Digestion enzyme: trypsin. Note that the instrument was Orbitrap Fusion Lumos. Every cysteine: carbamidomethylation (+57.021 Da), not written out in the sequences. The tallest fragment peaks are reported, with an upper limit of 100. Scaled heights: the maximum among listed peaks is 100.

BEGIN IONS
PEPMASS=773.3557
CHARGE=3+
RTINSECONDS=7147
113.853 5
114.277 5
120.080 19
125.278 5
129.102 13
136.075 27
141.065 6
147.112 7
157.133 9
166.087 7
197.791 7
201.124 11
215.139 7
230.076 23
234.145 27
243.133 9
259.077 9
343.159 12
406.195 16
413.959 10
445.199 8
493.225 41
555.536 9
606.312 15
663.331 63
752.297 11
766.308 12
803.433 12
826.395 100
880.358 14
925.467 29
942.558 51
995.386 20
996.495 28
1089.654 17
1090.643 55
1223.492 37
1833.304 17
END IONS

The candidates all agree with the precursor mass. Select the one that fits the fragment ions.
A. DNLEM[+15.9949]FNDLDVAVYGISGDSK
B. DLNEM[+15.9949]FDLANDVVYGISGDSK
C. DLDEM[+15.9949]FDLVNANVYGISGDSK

It is A, DNLEM[+15.9949]FNDLDVAVYGISGDSK.

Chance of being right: 0.99
Fragment matches: 826.395 y8; 663.331 y7; 493.225 y5; 1223.492 b10; 925.467 y9; 996.495 y10; 234.145 y2; 136.075 immonium Y; 230.076 b2; 995.386 b8; 120.080 immonium F; 406.195 y4; 606.312 y6; 880.358 b7; 129.102 y1-H2O; 766.308 b6; 343.159 b3; 201.124 internal-IS; 243.133 internal-LE; 215.139 internal-LE-CO; 147.112 y1; 166.087 y3-H2O²⁺